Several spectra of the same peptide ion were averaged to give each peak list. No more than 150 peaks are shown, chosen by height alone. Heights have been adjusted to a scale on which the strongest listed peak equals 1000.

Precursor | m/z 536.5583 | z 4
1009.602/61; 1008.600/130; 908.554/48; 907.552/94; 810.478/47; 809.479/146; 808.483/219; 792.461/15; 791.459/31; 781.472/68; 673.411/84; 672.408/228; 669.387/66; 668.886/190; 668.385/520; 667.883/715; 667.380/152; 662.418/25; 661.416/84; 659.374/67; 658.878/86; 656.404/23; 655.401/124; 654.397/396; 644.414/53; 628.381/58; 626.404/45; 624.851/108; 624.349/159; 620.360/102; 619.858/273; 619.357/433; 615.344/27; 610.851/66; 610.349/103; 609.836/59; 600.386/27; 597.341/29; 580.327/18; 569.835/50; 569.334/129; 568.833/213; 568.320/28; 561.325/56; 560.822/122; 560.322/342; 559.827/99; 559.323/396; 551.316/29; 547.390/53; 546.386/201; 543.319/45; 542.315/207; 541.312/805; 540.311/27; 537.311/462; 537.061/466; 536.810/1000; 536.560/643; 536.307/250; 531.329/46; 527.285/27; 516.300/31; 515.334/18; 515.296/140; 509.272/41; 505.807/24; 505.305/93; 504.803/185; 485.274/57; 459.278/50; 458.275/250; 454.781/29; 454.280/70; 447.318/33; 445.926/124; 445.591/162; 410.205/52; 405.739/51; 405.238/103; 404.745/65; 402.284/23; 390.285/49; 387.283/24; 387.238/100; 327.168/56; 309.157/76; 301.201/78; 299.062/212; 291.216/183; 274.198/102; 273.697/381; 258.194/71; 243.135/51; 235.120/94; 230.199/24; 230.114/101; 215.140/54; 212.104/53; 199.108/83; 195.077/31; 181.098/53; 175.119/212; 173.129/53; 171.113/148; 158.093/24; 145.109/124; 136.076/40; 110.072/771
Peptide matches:
1. [+144.1021]-LEATLHPTQTVFDVK[+144.1021]R	secure
Modifications: an iTRAQ 4-plex tag on the N-terminus and an iTRAQ 4-plex tag on K15; Formula: C91[13C]6H159N25[15N]2O27; Calculated monoisotopic mass: 2142.2041 Da; Intensity explained: 82%; Residues whose order the peaks leave open: none
Labelled peaks: 175.119 (y1); 447.318 (y2); 546.386 (y3); 273.697 (y3++); 661.416 (y4); 808.483 (y5); 404.745 (y5++); 907.552 (y6); 454.280 (y6++); 1008.600 (y7); 504.803 (y7++); 568.833 (y8++); 619.357 (y9++); 667.883 (y10++); 445.591 (y10+++); 258.194 (b1); 387.238 (b2); 458.275 (b3); 559.323 (b4); 672.408 (b5); 405.238 (b6++); 568.320 (b9++); 158.093 (y1-NH3); 658.878 (y10-H2O++); 541.312 (b4-H2O); 654.397 (b5-H2O); 791.459 (b6-H2O); 609.836 (b10-H2O++); 230.199 (a1); 531.329 (a4); 644.414 (a5); 536.560 (parent++++); 171.113 (int(PT-CO)); 181.098 (int(PT-H2O)); 199.108 (int(PT)); 212.104 (int(TQ-H2O)); 215.140 (int(TL)); 230.114 (int(TQ)); 235.120 (int(HP)); 309.157 (int(PTQ-H2O)); 327.168 (int(PTQ)); 527.285 (int(PTQTV)); 110.072 (immonium H); 145.109 (intact tag); 274.198 (y3++ isotope); 405.739 (b6++ isotope); 445.926 (y10+++ isotope); 454.781 (y6++ isotope); 459.278 (b3 isotope); 505.305 (y7++ isotope); 505.807 (y7++ 2nd isotope); 536.810 (parent++++ isotope); 537.061 (parent++++ 2nd isotope); 537.311 (parent++++ 3rd isotope); 542.315 (b4-H2O isotope); 543.319 (b4-H2O 2nd isotope); 547.390 (y3 isotope); 569.334 (y8++ isotope); 569.835 (y8++ 2nd isotope); 619.858 (y9++ isotope); 620.360 (y9++ 2nd isotope); 655.401 (b5-H2O isotope); 656.404 (b5-H2O 2nd isotope); 659.374 (y10-H2O++ isotope); 662.418 (y4 isotope); 668.385 (y10++ isotope); 668.886 (y10++ 2nd isotope); 669.387 (y10++ 3rd isotope); 673.411 (b5 isotope); 792.461 (b6-H2O isotope); 809.479 (y5 isotope); 810.478 (y5 2nd isotope); 908.554 (y6 isotope); 1009.602 (y7 isotope)

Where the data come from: Taxonomy: Plasmodium falciparum. Fragmentation type: HCD.